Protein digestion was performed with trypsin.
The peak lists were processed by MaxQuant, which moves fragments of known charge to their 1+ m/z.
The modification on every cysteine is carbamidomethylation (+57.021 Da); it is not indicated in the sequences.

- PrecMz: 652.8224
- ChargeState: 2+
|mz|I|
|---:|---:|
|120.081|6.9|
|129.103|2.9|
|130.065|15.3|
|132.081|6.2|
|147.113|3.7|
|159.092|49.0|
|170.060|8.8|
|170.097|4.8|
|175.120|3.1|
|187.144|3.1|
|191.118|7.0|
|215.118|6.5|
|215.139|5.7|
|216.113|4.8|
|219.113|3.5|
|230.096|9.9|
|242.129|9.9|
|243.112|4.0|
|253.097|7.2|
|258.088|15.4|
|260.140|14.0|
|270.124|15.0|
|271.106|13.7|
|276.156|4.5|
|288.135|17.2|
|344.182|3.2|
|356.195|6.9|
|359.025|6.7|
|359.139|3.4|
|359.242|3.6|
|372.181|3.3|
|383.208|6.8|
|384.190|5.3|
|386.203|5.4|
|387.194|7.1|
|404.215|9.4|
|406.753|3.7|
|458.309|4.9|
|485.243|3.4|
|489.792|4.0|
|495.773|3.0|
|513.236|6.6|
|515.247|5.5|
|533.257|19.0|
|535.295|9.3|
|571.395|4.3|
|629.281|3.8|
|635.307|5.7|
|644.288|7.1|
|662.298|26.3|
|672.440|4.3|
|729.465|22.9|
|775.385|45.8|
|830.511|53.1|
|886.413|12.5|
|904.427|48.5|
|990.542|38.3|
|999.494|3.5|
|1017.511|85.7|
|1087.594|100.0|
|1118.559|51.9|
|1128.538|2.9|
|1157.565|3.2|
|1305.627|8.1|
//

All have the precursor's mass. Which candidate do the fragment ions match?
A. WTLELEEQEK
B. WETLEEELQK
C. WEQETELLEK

A, namely WTLELEEQEK. b and y ions with a match: 10 for A, 3 for B and 3 for C.

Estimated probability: 0.99
Peak labels:
mz,ion
129.103,y1-H2O+
147.113,y1+
159.092,immonium W
187.144,internal TL-CO
215.139,internal TL
260.140,a2+
270.124,b2-H2O+
276.156,y2+
288.135,b2+
344.182,internal TLE
383.208,b3-H2O+
386.203,y3-H2O+
404.215,y3+
515.247,y4-H2O+
533.257,y4+
644.288,y5-H2O+
662.298,y5+
775.385,y6+
886.413,y7-H2O+
904.427,y7+
999.494,y8-H2O+
1017.511,y8+
1118.559,y9+